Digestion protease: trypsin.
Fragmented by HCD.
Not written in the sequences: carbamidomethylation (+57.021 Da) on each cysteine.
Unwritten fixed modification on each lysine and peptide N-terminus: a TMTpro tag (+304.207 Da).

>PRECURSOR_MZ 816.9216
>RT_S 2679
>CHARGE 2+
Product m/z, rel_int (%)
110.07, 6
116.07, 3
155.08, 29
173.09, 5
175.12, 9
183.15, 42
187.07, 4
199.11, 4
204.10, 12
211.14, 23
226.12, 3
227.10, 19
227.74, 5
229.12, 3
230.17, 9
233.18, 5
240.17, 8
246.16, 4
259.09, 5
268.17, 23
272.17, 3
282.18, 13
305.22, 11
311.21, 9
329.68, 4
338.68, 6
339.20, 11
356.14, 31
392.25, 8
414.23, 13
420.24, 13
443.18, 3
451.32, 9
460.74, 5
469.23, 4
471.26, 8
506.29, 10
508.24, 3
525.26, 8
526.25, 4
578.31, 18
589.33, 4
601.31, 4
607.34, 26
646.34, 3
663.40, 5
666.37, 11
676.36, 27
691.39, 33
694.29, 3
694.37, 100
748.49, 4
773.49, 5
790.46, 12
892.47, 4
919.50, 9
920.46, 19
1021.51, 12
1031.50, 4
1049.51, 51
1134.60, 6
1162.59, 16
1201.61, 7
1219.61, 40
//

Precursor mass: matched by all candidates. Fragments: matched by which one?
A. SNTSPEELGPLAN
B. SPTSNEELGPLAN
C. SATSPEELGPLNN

Select A (SNTSPEELGPLAN). Matched b and y fragment ions: 11 for A, 8 for B and 1 for C.

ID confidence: 99%
Identified fragments: 155.08 (int. GP), 183.15 (int. PL-CO), 187.07 (y2-NH3), 199.11 (int. PE-CO), 204.10 (y2), 211.14 (int. PL), 227.10 (int. PE), 259.09 (int. EE), 268.17 (int. LGP), 282.18 (int. PLA), 305.22 (tag ion), 339.20 (int. GPLA), 356.14 (int. PEE), 392.25 (b1), 414.23 (y4), 443.18 (int. SPEE), 469.23 (int. PEEL), 471.26 (y5), 506.29 (b2), 526.25 (int. PEELG), 589.33 (b3-H2O), 607.34 (b3), 666.37 (a4), 676.36 (b4-H2O), 694.37 (b4), 892.47 (a6), 920.46 (b6), 1021.51 (a7), 1031.50 (b7-H2O), 1049.51 (b7), 1134.60 (a8), 1162.59 (b8), 1201.61 (b9-H2O), 1219.61 (b9)